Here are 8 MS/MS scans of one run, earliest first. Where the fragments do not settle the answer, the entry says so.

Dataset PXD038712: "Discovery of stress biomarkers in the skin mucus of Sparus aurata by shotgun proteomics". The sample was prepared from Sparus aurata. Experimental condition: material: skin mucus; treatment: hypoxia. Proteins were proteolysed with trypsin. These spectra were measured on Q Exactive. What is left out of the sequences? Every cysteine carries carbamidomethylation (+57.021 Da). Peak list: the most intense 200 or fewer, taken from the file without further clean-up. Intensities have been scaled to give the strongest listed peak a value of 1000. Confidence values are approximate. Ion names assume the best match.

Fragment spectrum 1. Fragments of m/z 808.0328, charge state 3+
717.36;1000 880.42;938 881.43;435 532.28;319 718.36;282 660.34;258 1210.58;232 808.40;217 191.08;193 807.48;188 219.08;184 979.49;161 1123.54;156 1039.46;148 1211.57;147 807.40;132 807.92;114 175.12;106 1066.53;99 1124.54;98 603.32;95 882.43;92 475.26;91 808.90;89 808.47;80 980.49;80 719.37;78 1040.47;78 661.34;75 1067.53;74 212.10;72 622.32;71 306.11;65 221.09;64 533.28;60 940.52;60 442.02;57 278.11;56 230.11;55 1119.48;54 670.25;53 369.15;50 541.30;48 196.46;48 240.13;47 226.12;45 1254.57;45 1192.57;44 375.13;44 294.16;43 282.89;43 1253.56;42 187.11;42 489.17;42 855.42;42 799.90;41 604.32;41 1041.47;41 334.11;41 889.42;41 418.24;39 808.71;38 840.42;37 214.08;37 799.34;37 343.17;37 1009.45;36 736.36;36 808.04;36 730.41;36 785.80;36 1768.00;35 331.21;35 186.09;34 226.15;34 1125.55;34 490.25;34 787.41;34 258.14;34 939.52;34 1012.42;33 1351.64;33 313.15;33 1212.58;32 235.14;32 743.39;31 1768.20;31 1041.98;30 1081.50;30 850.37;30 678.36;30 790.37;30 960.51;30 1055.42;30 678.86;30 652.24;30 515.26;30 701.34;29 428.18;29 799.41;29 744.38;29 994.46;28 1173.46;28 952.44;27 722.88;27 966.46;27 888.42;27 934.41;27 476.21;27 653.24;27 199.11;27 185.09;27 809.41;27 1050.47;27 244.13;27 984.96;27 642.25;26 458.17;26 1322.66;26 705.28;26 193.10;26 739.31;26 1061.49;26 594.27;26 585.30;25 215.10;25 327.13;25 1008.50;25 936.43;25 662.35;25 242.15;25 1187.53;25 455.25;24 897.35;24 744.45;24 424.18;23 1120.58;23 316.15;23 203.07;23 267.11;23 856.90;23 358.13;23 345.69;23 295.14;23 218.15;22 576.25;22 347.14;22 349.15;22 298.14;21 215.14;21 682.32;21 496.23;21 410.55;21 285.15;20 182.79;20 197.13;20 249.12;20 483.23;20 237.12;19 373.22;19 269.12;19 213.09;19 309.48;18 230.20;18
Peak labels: none made
Putative peptide: no confident match

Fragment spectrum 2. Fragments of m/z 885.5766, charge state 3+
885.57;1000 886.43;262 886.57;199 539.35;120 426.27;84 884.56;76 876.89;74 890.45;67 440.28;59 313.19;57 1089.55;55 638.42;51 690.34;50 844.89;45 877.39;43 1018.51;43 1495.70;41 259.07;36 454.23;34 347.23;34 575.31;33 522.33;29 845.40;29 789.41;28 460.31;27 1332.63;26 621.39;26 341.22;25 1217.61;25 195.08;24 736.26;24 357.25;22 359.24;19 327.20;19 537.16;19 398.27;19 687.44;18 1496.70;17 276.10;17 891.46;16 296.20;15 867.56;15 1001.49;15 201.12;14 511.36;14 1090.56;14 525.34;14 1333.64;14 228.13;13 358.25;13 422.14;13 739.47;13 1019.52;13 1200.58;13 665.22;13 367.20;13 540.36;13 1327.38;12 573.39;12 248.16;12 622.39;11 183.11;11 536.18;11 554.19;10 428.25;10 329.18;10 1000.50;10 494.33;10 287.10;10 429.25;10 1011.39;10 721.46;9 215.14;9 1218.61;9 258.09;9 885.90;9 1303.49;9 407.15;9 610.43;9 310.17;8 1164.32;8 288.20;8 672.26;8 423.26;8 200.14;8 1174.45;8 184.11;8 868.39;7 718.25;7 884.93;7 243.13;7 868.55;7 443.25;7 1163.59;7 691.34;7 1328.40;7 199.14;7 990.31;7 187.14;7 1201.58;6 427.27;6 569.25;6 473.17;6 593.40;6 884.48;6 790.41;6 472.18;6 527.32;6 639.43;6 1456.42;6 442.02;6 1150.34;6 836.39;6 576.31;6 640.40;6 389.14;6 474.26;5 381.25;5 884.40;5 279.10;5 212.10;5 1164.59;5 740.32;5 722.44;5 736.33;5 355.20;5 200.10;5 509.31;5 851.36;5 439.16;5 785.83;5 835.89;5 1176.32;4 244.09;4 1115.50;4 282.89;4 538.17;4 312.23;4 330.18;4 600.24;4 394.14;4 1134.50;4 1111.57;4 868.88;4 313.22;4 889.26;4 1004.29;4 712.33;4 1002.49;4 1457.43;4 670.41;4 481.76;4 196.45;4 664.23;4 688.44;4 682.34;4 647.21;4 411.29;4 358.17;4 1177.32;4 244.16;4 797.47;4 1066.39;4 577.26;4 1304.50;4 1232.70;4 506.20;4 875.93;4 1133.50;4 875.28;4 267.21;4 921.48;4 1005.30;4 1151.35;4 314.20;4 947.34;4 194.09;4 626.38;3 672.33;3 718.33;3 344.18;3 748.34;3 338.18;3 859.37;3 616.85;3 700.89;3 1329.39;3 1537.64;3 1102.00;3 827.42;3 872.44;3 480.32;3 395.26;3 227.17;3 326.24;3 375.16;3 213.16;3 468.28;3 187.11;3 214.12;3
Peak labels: none made
Putative peptide: unassigned
Some peaks fit a peptide that may have been co-isolated: QM[Oxidation]YDQAQTVDTDALR (2+), giving 276.10 = b2; 288.20 = y2; 359.24 = y3; 439.16 = b3; 554.19 = b4; 575.31 = y5; 690.34 = y6; 789.41 = y7; 890.45 = y8; 1018.51 = y9; 1089.55 = y10; 1217.61 = y11; 1332.63 = y12; 1495.70 = y13

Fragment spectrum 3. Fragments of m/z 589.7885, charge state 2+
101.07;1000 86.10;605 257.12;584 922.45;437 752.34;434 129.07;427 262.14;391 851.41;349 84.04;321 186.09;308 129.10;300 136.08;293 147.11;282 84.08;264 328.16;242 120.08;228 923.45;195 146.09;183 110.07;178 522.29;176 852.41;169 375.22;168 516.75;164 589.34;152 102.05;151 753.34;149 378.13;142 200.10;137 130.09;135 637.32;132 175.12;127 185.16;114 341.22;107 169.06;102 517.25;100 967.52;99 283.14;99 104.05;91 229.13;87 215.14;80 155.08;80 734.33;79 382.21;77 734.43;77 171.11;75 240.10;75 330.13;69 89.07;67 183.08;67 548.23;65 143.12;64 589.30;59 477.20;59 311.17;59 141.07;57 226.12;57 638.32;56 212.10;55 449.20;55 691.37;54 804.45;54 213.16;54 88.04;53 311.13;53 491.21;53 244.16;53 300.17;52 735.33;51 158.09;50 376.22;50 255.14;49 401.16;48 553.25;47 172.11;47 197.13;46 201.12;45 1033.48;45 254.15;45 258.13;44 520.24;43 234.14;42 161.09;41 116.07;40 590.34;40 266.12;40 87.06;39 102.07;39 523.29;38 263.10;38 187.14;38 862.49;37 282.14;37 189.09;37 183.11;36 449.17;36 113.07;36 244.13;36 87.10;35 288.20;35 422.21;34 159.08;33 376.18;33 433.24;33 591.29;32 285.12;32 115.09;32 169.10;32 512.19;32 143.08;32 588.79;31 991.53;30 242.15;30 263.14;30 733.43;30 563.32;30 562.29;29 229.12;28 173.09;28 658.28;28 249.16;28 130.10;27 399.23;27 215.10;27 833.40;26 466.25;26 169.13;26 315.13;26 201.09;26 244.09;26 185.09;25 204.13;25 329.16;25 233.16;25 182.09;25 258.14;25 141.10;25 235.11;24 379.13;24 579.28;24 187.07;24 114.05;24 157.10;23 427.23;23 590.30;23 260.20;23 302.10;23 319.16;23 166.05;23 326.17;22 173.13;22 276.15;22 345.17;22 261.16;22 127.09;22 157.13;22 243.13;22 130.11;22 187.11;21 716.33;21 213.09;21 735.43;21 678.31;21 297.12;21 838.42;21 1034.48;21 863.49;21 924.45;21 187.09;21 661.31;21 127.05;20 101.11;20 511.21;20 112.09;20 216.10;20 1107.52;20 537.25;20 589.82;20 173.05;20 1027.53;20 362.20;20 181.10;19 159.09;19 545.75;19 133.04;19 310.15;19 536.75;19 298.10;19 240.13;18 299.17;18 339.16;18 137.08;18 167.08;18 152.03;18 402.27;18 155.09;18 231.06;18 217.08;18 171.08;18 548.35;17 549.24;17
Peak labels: none made
Putative peptide: unassigned

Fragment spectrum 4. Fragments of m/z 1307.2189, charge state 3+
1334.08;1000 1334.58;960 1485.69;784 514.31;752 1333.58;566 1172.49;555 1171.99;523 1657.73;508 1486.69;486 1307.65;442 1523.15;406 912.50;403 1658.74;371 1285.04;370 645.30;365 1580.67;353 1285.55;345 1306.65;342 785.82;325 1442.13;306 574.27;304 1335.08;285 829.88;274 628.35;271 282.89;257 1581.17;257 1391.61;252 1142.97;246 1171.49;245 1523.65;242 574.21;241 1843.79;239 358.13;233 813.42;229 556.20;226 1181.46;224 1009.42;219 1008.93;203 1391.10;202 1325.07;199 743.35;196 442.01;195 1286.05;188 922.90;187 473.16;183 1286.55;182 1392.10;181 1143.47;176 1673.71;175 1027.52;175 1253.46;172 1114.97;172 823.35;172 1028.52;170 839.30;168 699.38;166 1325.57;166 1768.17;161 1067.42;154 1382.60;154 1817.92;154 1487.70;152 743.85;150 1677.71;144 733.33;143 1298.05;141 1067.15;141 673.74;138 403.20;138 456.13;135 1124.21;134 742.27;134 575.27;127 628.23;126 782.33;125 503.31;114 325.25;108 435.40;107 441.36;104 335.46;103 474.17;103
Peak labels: none made
Putative peptide: no confident match

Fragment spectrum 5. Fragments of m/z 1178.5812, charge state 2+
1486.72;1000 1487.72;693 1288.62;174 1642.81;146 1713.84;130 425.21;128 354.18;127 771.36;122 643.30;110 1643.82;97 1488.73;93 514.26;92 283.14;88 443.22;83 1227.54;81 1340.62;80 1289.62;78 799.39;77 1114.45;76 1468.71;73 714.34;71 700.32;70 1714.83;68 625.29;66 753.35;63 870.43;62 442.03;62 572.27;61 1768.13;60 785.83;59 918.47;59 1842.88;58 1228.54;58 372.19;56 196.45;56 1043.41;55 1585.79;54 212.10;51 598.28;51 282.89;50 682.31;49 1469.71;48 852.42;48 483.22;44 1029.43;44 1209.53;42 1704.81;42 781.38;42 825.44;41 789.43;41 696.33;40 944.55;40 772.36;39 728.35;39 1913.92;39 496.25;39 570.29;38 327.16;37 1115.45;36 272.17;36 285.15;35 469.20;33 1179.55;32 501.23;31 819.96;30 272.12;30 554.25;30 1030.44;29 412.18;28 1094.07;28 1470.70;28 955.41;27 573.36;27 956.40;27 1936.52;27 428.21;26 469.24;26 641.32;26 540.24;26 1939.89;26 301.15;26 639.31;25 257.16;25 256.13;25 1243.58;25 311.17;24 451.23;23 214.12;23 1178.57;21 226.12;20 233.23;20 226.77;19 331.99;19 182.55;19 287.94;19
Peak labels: none made
Putative peptide: no reliable match

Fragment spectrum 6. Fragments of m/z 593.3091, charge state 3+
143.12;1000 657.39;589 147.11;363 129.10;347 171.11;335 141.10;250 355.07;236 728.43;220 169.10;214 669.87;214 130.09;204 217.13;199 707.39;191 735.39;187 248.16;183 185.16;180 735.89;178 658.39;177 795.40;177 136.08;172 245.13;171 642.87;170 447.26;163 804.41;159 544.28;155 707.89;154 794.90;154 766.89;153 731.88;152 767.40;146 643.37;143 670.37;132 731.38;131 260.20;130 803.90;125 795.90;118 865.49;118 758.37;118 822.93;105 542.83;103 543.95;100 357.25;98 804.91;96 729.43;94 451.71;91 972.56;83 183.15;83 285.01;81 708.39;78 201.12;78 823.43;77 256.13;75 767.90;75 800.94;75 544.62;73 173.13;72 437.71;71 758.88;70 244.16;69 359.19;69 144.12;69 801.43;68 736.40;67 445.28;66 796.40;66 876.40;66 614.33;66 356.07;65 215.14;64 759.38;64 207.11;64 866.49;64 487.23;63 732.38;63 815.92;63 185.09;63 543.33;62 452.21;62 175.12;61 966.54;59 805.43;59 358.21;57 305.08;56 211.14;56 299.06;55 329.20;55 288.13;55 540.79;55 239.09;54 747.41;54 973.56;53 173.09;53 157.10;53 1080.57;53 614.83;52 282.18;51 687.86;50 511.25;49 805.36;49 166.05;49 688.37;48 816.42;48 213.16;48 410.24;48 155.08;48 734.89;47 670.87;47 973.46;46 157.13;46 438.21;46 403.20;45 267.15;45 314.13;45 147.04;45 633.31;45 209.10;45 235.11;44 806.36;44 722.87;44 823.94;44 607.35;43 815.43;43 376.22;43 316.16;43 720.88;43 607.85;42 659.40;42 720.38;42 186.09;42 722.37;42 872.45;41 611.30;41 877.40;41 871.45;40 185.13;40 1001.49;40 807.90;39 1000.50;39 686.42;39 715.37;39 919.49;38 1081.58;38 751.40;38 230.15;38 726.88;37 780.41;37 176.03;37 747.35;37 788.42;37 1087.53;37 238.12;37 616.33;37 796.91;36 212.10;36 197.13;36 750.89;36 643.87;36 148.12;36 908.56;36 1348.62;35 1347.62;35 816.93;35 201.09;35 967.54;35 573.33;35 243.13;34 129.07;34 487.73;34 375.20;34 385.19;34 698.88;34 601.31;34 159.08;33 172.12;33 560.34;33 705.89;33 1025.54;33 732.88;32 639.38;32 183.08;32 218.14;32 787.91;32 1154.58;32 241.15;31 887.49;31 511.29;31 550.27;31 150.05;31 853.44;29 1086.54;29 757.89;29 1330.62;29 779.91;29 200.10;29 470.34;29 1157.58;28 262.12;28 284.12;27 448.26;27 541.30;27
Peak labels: none made
Putative peptide: not identified

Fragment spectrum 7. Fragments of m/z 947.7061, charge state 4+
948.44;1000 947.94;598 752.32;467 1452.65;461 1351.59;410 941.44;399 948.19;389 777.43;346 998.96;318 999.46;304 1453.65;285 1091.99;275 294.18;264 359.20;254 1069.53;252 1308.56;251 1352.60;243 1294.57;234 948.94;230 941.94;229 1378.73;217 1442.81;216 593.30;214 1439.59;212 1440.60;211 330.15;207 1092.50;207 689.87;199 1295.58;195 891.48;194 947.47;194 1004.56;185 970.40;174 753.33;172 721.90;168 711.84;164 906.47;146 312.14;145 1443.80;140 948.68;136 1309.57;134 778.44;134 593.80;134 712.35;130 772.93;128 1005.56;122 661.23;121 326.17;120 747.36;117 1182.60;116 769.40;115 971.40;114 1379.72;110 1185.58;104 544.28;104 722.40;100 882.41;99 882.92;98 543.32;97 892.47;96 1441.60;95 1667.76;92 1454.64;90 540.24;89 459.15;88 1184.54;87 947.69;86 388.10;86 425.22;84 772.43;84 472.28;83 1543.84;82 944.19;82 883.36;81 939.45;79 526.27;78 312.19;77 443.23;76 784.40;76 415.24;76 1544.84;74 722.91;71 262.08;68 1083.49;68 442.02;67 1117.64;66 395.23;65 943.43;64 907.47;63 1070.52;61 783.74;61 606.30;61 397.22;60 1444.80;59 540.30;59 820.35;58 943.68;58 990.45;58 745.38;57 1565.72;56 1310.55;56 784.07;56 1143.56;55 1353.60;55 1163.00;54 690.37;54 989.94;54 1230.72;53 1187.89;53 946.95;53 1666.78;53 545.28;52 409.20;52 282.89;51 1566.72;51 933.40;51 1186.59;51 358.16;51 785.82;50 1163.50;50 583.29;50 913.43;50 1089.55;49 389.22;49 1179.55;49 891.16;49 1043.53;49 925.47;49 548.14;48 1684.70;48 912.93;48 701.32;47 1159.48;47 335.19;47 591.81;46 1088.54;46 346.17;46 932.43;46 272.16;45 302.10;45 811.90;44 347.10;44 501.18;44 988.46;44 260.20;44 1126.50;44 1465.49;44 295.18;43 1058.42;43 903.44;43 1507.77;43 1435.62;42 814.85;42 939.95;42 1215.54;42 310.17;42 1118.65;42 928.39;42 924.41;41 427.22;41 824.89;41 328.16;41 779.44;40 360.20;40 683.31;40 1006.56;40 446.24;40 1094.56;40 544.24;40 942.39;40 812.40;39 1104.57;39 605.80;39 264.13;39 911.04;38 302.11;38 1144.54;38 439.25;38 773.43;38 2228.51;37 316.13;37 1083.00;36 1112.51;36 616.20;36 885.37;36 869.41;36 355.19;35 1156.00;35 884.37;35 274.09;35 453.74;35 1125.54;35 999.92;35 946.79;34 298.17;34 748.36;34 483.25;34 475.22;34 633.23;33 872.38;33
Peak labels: none made
Putative peptide: no confident match

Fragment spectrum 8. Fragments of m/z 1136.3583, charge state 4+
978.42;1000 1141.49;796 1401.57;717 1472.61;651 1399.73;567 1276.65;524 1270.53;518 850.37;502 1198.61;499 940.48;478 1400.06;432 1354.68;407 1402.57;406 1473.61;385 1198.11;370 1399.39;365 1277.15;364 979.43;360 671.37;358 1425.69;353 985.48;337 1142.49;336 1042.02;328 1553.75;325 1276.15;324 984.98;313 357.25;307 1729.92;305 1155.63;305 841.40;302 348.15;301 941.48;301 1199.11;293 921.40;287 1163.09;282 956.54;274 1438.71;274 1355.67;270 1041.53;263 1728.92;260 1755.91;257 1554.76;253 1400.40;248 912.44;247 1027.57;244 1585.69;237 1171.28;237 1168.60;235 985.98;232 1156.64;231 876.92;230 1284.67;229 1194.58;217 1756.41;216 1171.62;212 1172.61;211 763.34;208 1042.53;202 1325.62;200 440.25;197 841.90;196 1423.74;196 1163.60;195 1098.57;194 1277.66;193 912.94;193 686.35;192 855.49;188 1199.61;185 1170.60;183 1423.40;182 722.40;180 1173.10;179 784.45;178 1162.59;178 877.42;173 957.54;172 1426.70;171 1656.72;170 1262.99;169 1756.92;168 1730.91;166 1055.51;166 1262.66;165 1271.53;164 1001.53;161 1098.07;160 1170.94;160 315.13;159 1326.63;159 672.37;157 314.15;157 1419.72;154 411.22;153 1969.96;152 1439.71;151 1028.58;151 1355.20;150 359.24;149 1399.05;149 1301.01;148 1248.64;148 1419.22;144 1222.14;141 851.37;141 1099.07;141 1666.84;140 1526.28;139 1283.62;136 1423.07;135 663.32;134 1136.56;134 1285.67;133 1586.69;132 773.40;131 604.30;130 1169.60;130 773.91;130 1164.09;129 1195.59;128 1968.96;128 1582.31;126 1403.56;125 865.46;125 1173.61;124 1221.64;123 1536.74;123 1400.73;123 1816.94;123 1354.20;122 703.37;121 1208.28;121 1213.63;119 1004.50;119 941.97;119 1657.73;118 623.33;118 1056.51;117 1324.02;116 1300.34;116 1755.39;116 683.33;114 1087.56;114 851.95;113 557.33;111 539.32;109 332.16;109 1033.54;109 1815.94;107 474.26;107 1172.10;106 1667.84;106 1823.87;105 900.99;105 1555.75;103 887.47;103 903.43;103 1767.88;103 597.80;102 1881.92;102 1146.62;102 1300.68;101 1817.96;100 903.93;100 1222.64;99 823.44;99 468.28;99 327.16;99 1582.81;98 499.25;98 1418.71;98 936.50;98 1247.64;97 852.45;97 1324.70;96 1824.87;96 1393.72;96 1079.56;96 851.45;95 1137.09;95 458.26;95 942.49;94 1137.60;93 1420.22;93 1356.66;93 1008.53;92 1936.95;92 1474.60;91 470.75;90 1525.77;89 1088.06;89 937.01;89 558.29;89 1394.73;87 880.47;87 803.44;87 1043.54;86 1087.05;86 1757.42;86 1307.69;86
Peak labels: none made
Putative peptide: none found